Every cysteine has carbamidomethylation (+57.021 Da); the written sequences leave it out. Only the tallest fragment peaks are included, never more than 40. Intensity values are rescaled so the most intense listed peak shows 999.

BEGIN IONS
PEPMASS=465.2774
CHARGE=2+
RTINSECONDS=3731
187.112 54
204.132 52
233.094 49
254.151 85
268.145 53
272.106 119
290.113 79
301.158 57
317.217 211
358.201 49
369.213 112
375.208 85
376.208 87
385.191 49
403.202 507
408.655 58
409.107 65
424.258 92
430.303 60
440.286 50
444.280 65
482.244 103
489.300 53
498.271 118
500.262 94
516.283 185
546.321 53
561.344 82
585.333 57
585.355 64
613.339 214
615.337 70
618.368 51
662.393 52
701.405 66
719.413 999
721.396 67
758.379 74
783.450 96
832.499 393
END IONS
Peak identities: y2 +GK (204.132), y3 +I (317.217), y4 +I (430.303), y5 +M (561.344), y6 +T (662.393), y7 +G (719.413), y8 +I (832.499), b4 (369.213), b6 +MI (613.339), b8 +IG (783.450), y7-H2O (701.405), b5-H2O (482.244), int(TM) (233.094), int(IGTM) (403.202)
Leading candidate: PIGTMIIGK
Match confidence: low, 50%
Other candidates: PLGTMIIGK - low, 50%
These differ only by I and L, which have the same mass.

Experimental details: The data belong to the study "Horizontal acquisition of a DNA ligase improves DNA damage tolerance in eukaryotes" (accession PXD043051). organism=Adineta vaga. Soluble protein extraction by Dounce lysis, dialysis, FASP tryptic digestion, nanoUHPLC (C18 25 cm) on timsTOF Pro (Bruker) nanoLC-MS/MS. Experimental condition: material: whole animal soluble protein extract. Digested with trypsin. Data were collected on timsTOF Pro.